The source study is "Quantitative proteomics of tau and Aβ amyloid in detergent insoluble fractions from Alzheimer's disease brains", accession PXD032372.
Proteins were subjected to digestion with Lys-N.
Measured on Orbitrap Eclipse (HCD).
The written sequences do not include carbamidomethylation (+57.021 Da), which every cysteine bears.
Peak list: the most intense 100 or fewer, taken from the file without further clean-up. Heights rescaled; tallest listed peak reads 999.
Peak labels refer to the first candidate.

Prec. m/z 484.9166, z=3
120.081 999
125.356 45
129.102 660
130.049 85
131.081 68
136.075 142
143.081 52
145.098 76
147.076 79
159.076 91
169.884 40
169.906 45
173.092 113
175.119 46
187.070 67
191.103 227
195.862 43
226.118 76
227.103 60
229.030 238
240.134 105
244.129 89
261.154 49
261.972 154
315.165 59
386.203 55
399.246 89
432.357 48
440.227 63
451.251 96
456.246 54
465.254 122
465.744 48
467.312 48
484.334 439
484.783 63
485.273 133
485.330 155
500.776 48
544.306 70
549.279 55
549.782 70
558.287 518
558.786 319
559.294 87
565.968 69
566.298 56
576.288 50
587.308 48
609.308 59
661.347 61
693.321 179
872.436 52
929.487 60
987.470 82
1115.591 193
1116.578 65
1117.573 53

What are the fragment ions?
y2 at 191.103; b2 at 244.129; b3 at 315.165; b5 at 544.306; b10 at 929.487; b10 2+ at 465.254; b11 2+ at 500.776; b12 2+ at 558.287; y2-H2O at 173.092; b2-H2O at 226.118; b2-NH3 at 227.103; b10-H2O 2+ at 456.246; b12-H2O 2+ at 549.279; b12-NH3 2+ at 549.782; internal AA at 143.081; internal DA-CO at 159.076; internal DA at 187.070; immonium F at 120.081; b12 2+ iso1 at 558.786

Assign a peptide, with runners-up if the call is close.
KDATKAATAAADFTA (very high, 99%)

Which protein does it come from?
Serine-threonine kinase receptor-associated protein (STRAP, Q9Y3F4), residues 69 to 83.

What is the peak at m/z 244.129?
Assignment for m/z 244.129: b2, i.e. the first 2 residues (KD), charge 1+.

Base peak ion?
At m/z 120.081: immonium F, corresponding to the immonium ion of phenylalanine.

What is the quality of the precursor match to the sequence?
A theoretical m/z of 484.9158 puts the error at +1.6 ppm.